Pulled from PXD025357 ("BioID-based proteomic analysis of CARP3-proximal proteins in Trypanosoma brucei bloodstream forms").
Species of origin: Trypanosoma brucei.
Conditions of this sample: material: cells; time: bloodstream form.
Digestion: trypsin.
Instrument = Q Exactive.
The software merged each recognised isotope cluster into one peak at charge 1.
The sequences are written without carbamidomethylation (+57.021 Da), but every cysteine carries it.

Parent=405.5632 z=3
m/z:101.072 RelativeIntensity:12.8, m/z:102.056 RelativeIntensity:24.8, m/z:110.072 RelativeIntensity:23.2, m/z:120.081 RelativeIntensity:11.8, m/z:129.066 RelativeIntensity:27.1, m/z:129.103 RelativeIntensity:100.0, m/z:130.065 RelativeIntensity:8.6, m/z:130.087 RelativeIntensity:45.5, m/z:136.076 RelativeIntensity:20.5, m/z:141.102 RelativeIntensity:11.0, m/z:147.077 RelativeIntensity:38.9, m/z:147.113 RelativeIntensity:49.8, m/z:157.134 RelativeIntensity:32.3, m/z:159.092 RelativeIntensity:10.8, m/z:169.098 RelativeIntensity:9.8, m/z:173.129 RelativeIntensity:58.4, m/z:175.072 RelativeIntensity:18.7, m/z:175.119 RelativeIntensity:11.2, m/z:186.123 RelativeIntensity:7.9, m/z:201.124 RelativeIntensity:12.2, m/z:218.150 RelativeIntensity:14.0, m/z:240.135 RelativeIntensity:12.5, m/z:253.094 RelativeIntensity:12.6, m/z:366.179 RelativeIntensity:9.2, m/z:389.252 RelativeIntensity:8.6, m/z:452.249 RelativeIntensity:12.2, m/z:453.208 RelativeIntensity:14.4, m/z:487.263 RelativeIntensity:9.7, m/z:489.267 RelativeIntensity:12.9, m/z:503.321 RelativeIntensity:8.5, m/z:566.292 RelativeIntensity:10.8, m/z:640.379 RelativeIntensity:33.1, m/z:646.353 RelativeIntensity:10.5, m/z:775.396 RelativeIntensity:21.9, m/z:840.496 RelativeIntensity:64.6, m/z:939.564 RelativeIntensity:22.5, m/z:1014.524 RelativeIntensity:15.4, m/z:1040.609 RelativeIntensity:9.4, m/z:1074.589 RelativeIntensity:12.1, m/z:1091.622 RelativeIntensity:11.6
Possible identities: {"SSTVSIHDIKK": "near certain"}
Mods: none; Molecular formula: C52H91N15O18; Calculated monoisotopic mass: 1213.6667 Da; Precursor mass error: +0.9 ppm; Share of listed intensity explained: 51%; Bonds covered: 6 of 10; Species: Trypanosoma brucei; Observed mass: 1213.668 Da; Order taken from the database: S5-I6, D8-K10
Interpreted peaks:
m/z:101.072 RelativeIntensity:12.8 id:?, m/z:102.056 RelativeIntensity:24.8 id:?, m/z:110.072 RelativeIntensity:23.2 id:H immonium, m/z:120.081 RelativeIntensity:11.8 id:?, m/z:129.066 RelativeIntensity:27.1 id:?, m/z:129.103 RelativeIntensity:100.0 id:y1-H2O, m/z:130.065 RelativeIntensity:8.6 id:?, m/z:130.087 RelativeIntensity:45.5 id:y1-NH3, m/z:136.076 RelativeIntensity:20.5 id:?, m/z:141.102 RelativeIntensity:11.0 id:?, m/z:147.077 RelativeIntensity:38.9 id:a2, m/z:147.113 RelativeIntensity:49.8 id:y1, m/z:157.134 RelativeIntensity:32.3 id:?, m/z:159.092 RelativeIntensity:10.8 id:?, m/z:169.098 RelativeIntensity:9.8 id:?, m/z:173.129 RelativeIntensity:58.4 id:?, m/z:175.072 RelativeIntensity:18.7 id:b2, m/z:175.119 RelativeIntensity:11.2 id:?, m/z:186.123 RelativeIntensity:7.9 id:?, m/z:201.124 RelativeIntensity:12.2 id:?, m/z:218.150 RelativeIntensity:14.0 id:?, m/z:240.135 RelativeIntensity:12.5 id:?, m/z:253.094 RelativeIntensity:12.6 id:?, m/z:366.179 RelativeIntensity:9.2 id:IHD internal, m/z:389.252 RelativeIntensity:8.6 id:?, m/z:452.249 RelativeIntensity:12.2 id:?, m/z:453.208 RelativeIntensity:14.4 id:SIHD internal, m/z:487.263 RelativeIntensity:9.7 id:?, m/z:489.267 RelativeIntensity:12.9 id:?, m/z:503.321 RelativeIntensity:8.5 id:y4, m/z:566.292 RelativeIntensity:10.8 id:?, m/z:640.379 RelativeIntensity:33.1 id:y5, m/z:646.353 RelativeIntensity:10.5 id:?, m/z:775.396 RelativeIntensity:21.9 id:?, m/z:840.496 RelativeIntensity:64.6 id:y7, m/z:939.564 RelativeIntensity:22.5 id:y8, m/z:1014.524 RelativeIntensity:15.4 id:?, m/z:1040.609 RelativeIntensity:9.4 id:y9, m/z:1074.589 RelativeIntensity:12.1 id:?, m/z:1091.622 RelativeIntensity:11.6 id:?